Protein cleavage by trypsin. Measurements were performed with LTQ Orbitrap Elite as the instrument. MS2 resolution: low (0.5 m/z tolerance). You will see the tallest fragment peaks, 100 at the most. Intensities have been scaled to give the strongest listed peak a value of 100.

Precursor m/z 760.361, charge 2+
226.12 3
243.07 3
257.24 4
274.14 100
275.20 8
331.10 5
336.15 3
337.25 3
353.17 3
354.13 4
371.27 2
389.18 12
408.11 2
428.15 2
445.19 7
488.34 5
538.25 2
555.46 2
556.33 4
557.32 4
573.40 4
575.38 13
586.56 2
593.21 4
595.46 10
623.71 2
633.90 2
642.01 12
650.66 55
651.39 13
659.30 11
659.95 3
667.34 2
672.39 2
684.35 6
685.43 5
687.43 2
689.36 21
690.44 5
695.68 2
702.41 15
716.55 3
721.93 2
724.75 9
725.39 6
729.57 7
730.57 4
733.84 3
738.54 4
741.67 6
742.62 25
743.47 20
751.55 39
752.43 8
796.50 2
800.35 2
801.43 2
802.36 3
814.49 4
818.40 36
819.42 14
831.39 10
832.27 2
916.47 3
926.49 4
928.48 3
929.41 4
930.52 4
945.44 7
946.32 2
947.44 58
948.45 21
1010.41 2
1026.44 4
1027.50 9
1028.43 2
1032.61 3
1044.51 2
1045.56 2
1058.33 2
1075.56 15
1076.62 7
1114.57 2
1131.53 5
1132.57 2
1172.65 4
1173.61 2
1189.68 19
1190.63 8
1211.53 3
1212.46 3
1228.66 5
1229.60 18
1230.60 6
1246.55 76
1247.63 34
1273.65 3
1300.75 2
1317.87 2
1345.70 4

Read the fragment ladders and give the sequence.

Charge 2+ and m/z 760.361 put the neutral mass of the precursor at 1518.707 Da.

Here is the y series, read from the C-terminus and starting from water plus a proton (19.018):
y2 274.14: +255.12 = a gap (could be R + V, in either order)
y3 389.18: +115.04 = D
y4 488.34: +99.16 = V
y5 575.38: +87.04 = S
y6 689.36: +113.98 = N
y7 818.40: +129.04 = E
y8 947.44: +129.04 = E
y9 1075.56: +128.12 = K/Q
y10 1189.68: +114.12 = N
Subtracting the last y ion from MH+: 330.03 = an unread stretch

Take a proton (1.007) as the start and read the b series from the N-terminus:
b ion 331.10: +330.09 = an unread stretch
b ion 445.19: +114.09 = N
b ion 573.40: +128.21 = K/Q
b ion 702.41: +129.01 = E
b ion 831.39: +128.98 = E
b ion 945.44: +114.05 = N
b ion 1131.53: +186.09 = a gap (could be W, or A + D, or E + G, or S + V, in either order)
b ion 1246.55: +115.02 = D
b ion 1345.70: +99.15 = V
Spacing between the final b ion and MH+ minus water: 156.00 = R

These steps get as far as [330.09 Da]N(K/Q)EENSVDVR, leaving the gaps open.

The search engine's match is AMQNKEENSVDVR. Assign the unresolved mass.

330.09 Da is AMQ, whose residues add up to 330.136.
Calculated mass 1518.710 Da; observed 1518.707 Da.

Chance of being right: 0.99
Fragment annotation: y2-17 = 257.24, y2 = 274.14, b3 = 331.10, y3 = 389.18, b4-17 = 428.15, b4 = 445.19, y4 = 488.34, y9^2 = 538.25, b5-17 = 556.33, y5-18 = 557.32, b5 = 573.40, y5 = 575.38, y10^2 = 595.46, y11^2 = 659.30, y6-17 = 672.39, b6-18 = 684.35, y6 = 689.36, y6 13C = 690.44, b6 = 702.41, y12^2 = 724.75, precursor-18^2 = 751.55, y7-18 = 800.35, y7-17 = 801.43, y7 = 818.40, y7 13C = 819.42, b7 = 831.39, b7 13C = 832.27, b8-17 = 928.48, y8-18 = 929.41, b8 = 945.44, b8 13C = 946.32, y8 = 947.44, y8 13C = 948.45, y9 = 1075.56, y9 13C = 1076.62, b10-17 = 1114.57, b10 = 1131.53, b10 13C = 1132.57, y10-17 = 1172.65, y10-17 13C = 1173.61, y10 = 1189.68, y10 13C = 1190.63, b11-17 = 1229.60, b11-17 13C = 1230.60, b11 = 1246.55, b11 13C = 1247.63, b12 = 1345.70